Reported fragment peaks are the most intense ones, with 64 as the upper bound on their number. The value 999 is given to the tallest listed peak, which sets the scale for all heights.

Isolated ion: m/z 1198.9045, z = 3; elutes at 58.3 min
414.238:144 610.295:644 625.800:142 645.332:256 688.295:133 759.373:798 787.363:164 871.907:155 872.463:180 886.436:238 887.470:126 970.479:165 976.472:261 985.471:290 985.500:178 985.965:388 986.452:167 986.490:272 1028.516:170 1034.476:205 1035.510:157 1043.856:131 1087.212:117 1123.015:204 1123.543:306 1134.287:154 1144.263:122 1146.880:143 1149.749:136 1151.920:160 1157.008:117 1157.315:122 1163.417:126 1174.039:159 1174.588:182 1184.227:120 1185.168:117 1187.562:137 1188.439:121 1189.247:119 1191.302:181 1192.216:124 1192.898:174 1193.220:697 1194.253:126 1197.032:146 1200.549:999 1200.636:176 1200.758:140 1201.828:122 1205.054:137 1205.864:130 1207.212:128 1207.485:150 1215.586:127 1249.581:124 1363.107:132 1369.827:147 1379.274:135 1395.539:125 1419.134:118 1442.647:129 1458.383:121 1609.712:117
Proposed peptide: TPEVTC(cam)VVVDVSQDDPEVQFT(fo)WYINNEQVR
Estimated confidence: very low, 20%
Competing matches: TPEVTC(cam)VVVDVS(fo)QDDPEVQFTWYINNEQVR [very low, 10%]
Too few site-determining ions to place the modification firmly.
Ions assigned (top candidate):
  645.332 y5
  688.295 b6
  759.373 y6
  787.363 b7
  872.463 y7
  886.436 b8
  985.500 b9
  1035.510 y8
  1192.898 p-H2O³⁺
  1193.220 p-NH3³⁺

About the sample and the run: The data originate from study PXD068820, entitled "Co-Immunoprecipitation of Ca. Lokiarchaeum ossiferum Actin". The sample material stems from Candidatus Lokiarchaeum ossiferum. Digestion enzyme: trypsin. Run on timsTOF HT.